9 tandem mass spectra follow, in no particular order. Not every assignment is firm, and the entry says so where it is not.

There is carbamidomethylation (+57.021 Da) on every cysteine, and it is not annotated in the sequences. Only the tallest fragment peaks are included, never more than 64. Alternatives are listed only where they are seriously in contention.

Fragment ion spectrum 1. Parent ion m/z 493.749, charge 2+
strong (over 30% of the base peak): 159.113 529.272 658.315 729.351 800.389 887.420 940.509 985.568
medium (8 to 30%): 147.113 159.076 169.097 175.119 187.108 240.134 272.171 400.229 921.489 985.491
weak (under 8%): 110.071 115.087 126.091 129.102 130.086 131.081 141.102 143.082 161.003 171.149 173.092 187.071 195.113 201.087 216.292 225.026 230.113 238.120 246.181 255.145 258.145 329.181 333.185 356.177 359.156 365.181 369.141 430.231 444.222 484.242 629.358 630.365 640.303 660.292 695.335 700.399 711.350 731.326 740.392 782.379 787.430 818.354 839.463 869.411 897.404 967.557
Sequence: VSAAEEQPR
Estimated confidence: fair, 75%
Not ruled out: anything else - speculative, 25%
Precursor neutral mass: 985.483 Da
Peaks accounted for: 175.119 -> y1, 272.171 -> y2, 400.229 -> y3, 529.272 -> y4, 658.315 -> y5, 729.351 -> y6, 365.181 -> y6^2, 800.389 -> y7, 887.420 -> y8, 187.108 -> b2, 258.145 -> b3, 329.181 -> b4, 255.145 -> y2-NH3, 640.303 -> y5-H2O, 356.177 -> y6-H2O^2, 782.379 -> y7-H2O, 869.411 -> y8-H2O, 169.097 -> b2-H2O, 240.134 -> b3-H2O, 159.113 -> a2, 115.087 -> int(AA-CO), 131.081 -> int(SA-CO), 143.082 -> int(AA), 159.076 -> int(SA), 173.092 -> int(AE-CO), 201.087 -> int(AE), 230.113 -> int(SAA), 359.156 -> int(SAAE)

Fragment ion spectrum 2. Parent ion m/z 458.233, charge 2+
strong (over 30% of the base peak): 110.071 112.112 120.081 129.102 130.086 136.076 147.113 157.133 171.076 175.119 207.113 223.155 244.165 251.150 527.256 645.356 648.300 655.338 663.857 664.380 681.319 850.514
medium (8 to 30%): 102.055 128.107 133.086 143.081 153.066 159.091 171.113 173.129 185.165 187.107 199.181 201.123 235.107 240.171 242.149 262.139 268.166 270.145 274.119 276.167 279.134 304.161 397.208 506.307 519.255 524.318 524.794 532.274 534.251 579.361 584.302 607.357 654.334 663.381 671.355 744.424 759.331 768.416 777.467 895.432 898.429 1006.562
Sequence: [Delta:H(2)C(2)]-IQEAWDK
Estimated confidence: good, 90%
Intensity explained: 24%
Precursor neutral mass: 914.451 Da
Order not shown by the fragments: I1-Q2, A4-W5
Peaks accounted for: 147.113 -> y1, 262.139 -> y2, 519.255 -> y4, 648.300 -> y5, 268.166 -> b2, 397.208 -> b3, 129.102 -> y1-H2O, 130.086 -> y1-NH3, 759.331 -> y6-NH3, 112.112 -> a1, 240.171 -> a2, 102.055 -> imm. E, 159.091 -> imm. W

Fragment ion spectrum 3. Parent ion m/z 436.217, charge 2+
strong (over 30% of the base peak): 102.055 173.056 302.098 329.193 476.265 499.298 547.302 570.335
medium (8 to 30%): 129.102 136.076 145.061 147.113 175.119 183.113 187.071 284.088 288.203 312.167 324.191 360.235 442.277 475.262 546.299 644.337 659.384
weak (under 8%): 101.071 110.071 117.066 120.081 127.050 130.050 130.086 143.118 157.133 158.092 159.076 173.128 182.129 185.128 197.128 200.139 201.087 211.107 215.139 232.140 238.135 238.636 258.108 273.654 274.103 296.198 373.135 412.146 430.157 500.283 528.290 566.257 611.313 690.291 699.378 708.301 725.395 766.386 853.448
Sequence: DGEAGIPGR
Estimated confidence: fair, 75%
Not ruled out: anything else - speculative, 25%
Precursor neutral mass: 870.419 Da
Peaks accounted for: 175.119 -> y1, 232.140 -> y2, 329.193 -> y3, 442.277 -> y4, 499.298 -> y5, 570.335 -> y6, 699.378 -> y7, 173.056 -> b2, 302.098 -> b3, 373.135 -> b4, 430.157 -> b5, 158.092 -> y1-NH3, 312.167 -> y3-NH3, 284.088 -> b3-H2O, 412.146 -> b5-H2O, 145.061 -> a2, 274.103 -> a3, 159.076 -> int(GE-CO), 187.071 -> int(GE), 201.087 -> int(EA), 258.108 -> int(GEA), 102.055 -> imm. E

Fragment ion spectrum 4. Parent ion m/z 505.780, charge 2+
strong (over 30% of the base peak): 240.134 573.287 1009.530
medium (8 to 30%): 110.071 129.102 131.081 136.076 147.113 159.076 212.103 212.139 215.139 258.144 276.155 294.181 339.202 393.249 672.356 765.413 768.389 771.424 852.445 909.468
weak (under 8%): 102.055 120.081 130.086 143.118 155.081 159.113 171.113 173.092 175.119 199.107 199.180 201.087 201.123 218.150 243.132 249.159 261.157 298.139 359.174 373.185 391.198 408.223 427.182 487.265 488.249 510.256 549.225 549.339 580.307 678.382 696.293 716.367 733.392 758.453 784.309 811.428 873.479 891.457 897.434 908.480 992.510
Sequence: [Delta:H(2)C(2)]-VNVVPAEEK
Estimated confidence: good, 85%
Not ruled out: anything else - speculative, 15%
Intensity explained: 36%
Precursor neutral mass: 1009.545 Da
Order not shown by the fragments: V1-N2, P5-E7
Peaks accounted for: 147.113 -> y1, 276.155 -> y2, 573.287 -> y5, 672.356 -> y6, 771.424 -> y7, 240.134 -> b2, 339.202 -> b3, 129.102 -> y1-H2O, 130.086 -> y1-NH3, 258.144 -> y2-H2O, 212.139 -> a2, 298.139 -> int(PAE), 427.182 -> int(PAEE), 102.055 -> imm. E

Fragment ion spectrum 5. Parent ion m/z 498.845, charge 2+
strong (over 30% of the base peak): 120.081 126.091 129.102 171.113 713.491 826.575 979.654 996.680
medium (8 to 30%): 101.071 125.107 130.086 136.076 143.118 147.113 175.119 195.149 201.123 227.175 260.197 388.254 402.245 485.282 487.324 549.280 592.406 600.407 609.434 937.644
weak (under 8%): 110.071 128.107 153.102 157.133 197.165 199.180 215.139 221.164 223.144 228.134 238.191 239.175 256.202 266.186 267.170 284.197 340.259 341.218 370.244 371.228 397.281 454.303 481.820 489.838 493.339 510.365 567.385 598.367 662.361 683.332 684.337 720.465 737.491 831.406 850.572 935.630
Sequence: [Acetyl]-KLLLVQLK
Estimated confidence: good, 90%
Intensity explained: 61%
Precursor neutral mass: 995.675 Da
Order not shown by the fragments: none
Peaks accounted for: 147.113 -> y1, 260.197 -> y2, 388.254 -> y3, 487.324 -> y4, 600.407 -> y5, 713.491 -> y6, 826.575 -> y7, 171.113 -> b1, 284.197 -> b2, 397.281 -> b3, 510.365 -> b4, 609.434 -> b5, 737.491 -> b6, 850.572 -> b7, 129.102 -> y1-H2O, 130.086 -> y1-NH3, 370.244 -> y3-H2O, 371.228 -> y3-NH3, 266.186 -> b2-H2O, 267.170 -> b2-NH3, 493.339 -> b4-NH3, 592.406 -> b5-NH3, 720.465 -> b6-NH3, 143.118 -> a1, 256.202 -> a2, 489.838 -> parent-H2O^2, 996.680 -> parent, 199.180 -> int(LL-CO), 227.175 -> int(LL), 228.134 -> int(VQ), 340.259 -> int(LLL), 341.218 -> int(LVQ), 454.303 -> int(LLVQ), 101.071 -> imm. Q

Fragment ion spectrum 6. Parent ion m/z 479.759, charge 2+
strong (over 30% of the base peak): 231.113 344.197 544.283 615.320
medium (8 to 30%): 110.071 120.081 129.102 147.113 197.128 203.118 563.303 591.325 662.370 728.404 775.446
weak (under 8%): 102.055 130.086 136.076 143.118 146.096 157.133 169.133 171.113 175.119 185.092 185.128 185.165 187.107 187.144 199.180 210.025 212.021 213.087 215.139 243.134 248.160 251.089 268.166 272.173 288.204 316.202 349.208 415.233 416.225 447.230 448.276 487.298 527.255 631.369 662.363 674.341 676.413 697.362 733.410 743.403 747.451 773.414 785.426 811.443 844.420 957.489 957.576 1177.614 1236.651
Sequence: [Delta:H(2)C(2)]-FGLAPSANR
Estimated confidence: good, 85%
Not ruled out: anything else - speculative, 15%
Intensity explained: 58%
Precursor neutral mass: 957.503 Da
Order not shown by the fragments: S6-N8
Peaks accounted for: 175.119 -> y1, 447.230 -> y4, 544.283 -> y5, 615.320 -> y6, 728.404 -> y7, 785.426 -> y8, 231.113 -> b2, 344.197 -> b3, 415.233 -> b4, 527.255 -> y5-NH3, 146.096 -> a1, 203.118 -> a2, 316.202 -> a3, 143.118 -> int(GL-CO), 157.133 -> int(LA-CO), 171.113 -> int(GL), 185.092 -> int(PS), 185.128 -> int(LA), 120.081 -> imm. F

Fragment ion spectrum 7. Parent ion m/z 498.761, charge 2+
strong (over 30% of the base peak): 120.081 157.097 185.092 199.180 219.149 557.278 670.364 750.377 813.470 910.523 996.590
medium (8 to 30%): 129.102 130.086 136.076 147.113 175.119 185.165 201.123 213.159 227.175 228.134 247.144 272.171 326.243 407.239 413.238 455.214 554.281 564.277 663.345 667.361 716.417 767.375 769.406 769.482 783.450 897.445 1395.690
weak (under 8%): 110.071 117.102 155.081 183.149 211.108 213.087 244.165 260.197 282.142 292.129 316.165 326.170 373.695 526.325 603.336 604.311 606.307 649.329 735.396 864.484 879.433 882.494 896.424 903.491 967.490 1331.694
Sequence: VFSVYEPR
Estimated confidence: firm, 99%
Intensity explained: 24%
Precursor neutral mass: 995.507 Da
Order not shown by the fragments: Y5-E6
Peaks accounted for: 175.119 -> y1, 272.171 -> y2, 564.277 -> y4, 663.345 -> y5, 750.377 -> y6, 897.445 -> y7, 247.144 -> b2, 879.433 -> y7-H2O, 316.165 -> b3-H2O, 219.149 -> a2, 120.081 -> imm. F, 136.076 -> imm. Y

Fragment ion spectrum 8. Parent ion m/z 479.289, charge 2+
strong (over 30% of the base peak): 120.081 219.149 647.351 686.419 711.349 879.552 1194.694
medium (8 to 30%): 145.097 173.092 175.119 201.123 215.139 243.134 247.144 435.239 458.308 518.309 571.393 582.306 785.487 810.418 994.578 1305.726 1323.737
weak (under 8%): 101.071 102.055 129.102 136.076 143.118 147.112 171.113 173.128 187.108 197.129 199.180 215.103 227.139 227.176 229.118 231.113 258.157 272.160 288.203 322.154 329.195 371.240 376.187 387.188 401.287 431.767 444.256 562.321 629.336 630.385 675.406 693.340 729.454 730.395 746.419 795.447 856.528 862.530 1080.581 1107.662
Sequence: TAVDIGILR
Estimated confidence: firm, 99%
Intensity explained: 17%
Precursor neutral mass: 956.563 Da
Termini: one end was not made by the enzyme
Order not shown by the fragments: none
Peaks accounted for: 175.119 -> y1, 288.203 -> y2, 401.287 -> y3, 458.308 -> y4, 571.393 -> y5, 686.419 -> y6, 785.487 -> y7, 856.528 -> y8, 173.092 -> b2, 272.160 -> b3, 387.188 -> b4, 145.097 -> a2

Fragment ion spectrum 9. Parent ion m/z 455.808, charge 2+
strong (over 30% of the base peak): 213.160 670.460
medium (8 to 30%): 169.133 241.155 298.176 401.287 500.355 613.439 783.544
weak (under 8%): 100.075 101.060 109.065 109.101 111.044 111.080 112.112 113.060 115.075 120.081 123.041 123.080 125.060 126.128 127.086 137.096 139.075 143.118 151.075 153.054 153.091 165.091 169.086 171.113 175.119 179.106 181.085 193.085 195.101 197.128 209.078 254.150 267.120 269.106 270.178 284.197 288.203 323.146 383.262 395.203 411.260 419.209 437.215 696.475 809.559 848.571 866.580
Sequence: [Delta:H(2)C(2)]-TLGLVLLR
Estimated confidence: good, 85%
Not ruled out: anything else - speculative, 15%
Intensity explained: 72%
Precursor neutral mass: 909.601 Da
Order not shown by the fragments: none
Peaks accounted for: 175.119 -> y1, 288.203 -> y2, 401.287 -> y3, 500.355 -> y4, 613.439 -> y5, 670.460 -> y6, 783.544 -> y7, 241.155 -> b2, 298.176 -> b3, 411.260 -> b4, 100.075 -> a1, 213.160 -> a2, 270.178 -> a3, 143.118 -> int(LG-CO), 171.113 -> int(LG), 284.197 -> int(LGL)

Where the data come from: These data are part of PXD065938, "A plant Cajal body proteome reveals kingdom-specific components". Organism of origin: Nicotiana benthamiana. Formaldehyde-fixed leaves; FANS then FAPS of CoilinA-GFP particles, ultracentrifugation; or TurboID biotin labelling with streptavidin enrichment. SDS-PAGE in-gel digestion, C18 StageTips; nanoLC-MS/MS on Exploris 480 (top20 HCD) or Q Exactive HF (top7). The digesting enzyme was trypsin. The peak lists were processed by MaxQuant, which moves fragments of known charge to their 1+ m/z.